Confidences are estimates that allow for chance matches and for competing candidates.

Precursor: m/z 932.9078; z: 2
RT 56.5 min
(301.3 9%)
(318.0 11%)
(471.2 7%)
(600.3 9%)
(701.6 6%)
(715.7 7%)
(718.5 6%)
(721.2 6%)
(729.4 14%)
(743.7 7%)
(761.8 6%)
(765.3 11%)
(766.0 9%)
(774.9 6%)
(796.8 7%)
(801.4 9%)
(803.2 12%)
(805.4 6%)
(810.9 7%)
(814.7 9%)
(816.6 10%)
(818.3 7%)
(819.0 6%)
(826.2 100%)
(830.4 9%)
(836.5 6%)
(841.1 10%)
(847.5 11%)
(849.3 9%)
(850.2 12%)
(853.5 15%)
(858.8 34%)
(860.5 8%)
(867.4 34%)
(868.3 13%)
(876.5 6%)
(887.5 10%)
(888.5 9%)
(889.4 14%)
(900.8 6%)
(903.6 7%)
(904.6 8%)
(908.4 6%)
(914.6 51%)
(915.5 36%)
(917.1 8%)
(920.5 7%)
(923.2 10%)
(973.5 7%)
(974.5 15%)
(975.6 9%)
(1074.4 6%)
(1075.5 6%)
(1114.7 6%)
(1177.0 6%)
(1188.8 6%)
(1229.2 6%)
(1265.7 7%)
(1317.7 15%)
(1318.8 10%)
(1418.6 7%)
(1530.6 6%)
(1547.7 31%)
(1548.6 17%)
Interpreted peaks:
318.0	y2
920.5	y7
1265.7	y10
826.2	y13++
471.2	b4
600.3	b5
729.4	b6
830.4	b7
1074.4	b9
1188.8	b10
1317.7	b11
1418.6	b12
1547.7	b13
867.4	b14++
301.3	y2-NH3
1530.6	b13-NH3
1318.8	b11 13C
1548.6	b13 13C
First choice: VNKEEETDENETEWL
Est. probability: 0.99
Calculated mass: 1863.8010 Da | Measured neutral mass: 1863.801 Da

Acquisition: Sample from Homo sapiens. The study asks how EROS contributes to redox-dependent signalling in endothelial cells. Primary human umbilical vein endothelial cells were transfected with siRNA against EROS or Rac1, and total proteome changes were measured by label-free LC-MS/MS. Sample details: strain: HUVEC; material: cells. The digest was prepared with trypsin. Fragmentation was carried out by CID, with LTQ Orbitrap Elite as the instrument. The fragment scans are low resolution (about ±0.5 m/z).